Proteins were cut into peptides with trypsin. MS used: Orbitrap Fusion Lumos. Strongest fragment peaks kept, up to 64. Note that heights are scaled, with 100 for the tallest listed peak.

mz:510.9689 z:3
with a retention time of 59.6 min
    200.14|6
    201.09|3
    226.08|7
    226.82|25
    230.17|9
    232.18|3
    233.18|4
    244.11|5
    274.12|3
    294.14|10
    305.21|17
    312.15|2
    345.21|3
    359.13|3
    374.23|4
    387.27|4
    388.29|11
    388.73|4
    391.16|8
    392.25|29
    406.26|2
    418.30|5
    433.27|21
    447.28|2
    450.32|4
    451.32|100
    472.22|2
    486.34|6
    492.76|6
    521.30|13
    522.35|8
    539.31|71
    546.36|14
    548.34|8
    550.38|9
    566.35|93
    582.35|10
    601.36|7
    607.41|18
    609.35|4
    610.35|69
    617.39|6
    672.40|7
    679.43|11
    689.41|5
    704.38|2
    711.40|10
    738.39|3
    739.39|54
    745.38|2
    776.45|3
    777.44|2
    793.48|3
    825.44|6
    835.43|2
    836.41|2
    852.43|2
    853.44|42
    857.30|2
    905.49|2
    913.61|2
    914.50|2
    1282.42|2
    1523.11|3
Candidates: {"[TMTpro]-QLANQADVLVR": 0.90}
Modified residues: a TMTpro tag on the N-terminus
Molecular formula: C60[13C]7H116N18[15N]2O20
Error: -0.1 ppm
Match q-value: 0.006
Precursor neutral mass: 1529.885 Da
Order taken from the database: N4-Q5, L9-R11
What each peak is: y3 = 387.27, y4 = 486.34, y5 = 601.36, y6 = 672.40, y8 = 914.50, b1 = 433.27, b2 = 546.36, b3 = 617.39, intact tag = 305.21